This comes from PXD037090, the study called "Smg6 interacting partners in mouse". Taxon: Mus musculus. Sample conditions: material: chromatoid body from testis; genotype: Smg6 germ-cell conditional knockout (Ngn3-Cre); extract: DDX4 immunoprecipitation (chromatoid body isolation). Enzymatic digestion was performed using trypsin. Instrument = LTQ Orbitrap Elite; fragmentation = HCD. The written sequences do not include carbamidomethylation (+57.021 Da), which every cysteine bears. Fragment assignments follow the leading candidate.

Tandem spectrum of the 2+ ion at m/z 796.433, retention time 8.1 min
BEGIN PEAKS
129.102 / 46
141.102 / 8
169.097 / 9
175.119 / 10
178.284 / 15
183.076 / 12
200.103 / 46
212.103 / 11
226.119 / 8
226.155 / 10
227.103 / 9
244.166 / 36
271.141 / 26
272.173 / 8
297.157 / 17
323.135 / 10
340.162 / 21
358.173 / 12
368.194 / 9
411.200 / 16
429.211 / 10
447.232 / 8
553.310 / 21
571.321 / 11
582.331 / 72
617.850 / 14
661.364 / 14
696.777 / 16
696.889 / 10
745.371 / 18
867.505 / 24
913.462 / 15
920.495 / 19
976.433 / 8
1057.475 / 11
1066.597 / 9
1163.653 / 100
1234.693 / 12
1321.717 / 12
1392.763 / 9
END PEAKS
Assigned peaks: 129.102 is y1-H2O, 141.102 is AP-CO internal, 169.097 is AP internal, 183.076 is b2-NH3, 200.103 is b2, 226.155 is y2-H2O, 244.166 is y2, 271.141 is b3, 297.157 is PAQ internal, 340.162 is b4-H2O, 358.173 is b4, 368.194 is APAQ internal, 411.200 is b5-H2O, 429.211 is b5, 553.310 is PKGAQA internal, 571.321 is y6, 582.331 is y12++, 617.850 is y13++, 661.364 is y14++, 696.889 is y15++, 867.505 is y9, 1066.597 is y11, 1163.653 is y12, 1234.693 is y13, 1321.717 is y14, 1392.763 is y15
Peptide call: AQASAPAQAPKGAQAPK
Certainty: very strong
Lower-ranked matches: none
Chemical formula: C68H114N22O22; Calculated monoisotopic mass: 1590.8478 Da; Intensity explained: 78%; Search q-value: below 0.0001; Precursor neutral mass: 1590.851 Da; Order not fixed by the main ion series: A1-Q2, A7-Q8, A9-K11, G12-A15, P16-K17